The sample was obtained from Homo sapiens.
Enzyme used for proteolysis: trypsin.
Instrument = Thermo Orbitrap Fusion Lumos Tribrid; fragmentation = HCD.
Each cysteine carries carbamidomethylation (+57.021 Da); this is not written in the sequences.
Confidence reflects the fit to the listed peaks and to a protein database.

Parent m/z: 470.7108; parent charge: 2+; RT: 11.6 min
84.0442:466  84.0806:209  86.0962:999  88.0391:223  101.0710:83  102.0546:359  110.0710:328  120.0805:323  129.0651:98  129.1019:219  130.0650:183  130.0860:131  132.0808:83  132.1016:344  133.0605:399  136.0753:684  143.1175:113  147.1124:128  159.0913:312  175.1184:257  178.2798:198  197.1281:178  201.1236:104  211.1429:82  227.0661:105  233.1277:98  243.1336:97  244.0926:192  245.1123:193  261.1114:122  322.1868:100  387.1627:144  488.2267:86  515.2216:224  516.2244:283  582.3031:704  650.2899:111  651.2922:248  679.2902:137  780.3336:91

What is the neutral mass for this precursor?
The expression (m/z − 1.00728) × 2 evaluates to 939.407 Da.

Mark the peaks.
84.04 -> immonium Q-NH3, 88.04 -> a1+, 101.07 -> immonium Q, 120.08 -> immonium F, 136.08 -> immonium Y, 175.12 -> y1+, 227.07 -> b2-NH3+, 244.09 -> b2+, 322.19 -> y2+, 582.30 -> y4+

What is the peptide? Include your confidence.
DQDPYFR - strong, 95%